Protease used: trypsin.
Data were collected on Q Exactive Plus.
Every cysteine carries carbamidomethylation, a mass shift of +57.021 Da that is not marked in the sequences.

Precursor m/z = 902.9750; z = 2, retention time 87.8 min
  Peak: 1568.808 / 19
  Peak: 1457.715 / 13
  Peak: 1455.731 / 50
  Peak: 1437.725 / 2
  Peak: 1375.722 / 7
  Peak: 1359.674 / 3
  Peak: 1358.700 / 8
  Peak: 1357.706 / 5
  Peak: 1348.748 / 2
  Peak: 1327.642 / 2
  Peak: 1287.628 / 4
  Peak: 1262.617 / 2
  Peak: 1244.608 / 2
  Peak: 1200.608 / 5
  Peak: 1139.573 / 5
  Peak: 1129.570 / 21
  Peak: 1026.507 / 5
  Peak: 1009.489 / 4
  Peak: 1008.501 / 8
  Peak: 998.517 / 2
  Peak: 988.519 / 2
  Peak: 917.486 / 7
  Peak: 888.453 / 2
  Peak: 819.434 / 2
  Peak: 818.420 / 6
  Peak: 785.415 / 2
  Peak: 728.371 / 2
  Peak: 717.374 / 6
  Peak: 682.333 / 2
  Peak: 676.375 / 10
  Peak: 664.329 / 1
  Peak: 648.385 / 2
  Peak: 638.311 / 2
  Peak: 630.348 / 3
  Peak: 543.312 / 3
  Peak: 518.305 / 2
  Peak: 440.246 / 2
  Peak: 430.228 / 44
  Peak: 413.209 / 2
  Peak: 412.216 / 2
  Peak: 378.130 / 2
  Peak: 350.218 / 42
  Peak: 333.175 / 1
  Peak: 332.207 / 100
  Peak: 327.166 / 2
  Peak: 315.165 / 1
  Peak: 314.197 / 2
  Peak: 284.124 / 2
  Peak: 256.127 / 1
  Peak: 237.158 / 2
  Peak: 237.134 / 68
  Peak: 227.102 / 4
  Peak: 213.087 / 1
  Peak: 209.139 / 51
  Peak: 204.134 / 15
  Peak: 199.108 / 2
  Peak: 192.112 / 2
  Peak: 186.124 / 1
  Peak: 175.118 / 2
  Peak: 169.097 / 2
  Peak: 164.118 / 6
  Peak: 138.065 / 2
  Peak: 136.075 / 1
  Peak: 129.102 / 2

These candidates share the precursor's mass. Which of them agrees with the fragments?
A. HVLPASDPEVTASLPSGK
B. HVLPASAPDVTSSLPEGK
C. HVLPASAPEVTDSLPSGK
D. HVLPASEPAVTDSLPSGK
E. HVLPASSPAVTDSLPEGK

The answer is B, HVLPASAPDVTSSLPEGK.

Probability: 0.99
Matched peaks: y1-H2O at 129.102, internal-PA at 169.097, y2-H2O at 186.124, internal-PE-CO at 199.108, y2 at 204.134, a2 at 209.139, internal-PD at 213.087, internal-PE at 227.102, b2 at 237.134, internal-PAS at 256.127, internal-APD at 284.124, y3-H2O at 315.165, internal-PASA at 327.166, b3-H2O at 332.207, y3 at 333.175, b3 at 350.218, y4-H2O at 412.216, y4 at 430.228, b5 at 518.305, y5 at 543.312, y6 at 630.348, a7 at 648.385, b7 at 676.375, y7 at 717.374, y15^2+ at 728.371, y8 at 818.420, b9 at 888.453, y9 at 917.486, y11 at 1129.570, y12 at 1200.608, b13-H2O at 1244.608, b13 at 1262.617, y13 at 1287.628, b14-H2O at 1357.706, b14 at 1375.722, y15-H2O at 1437.725, y15 at 1455.731, y16 at 1568.808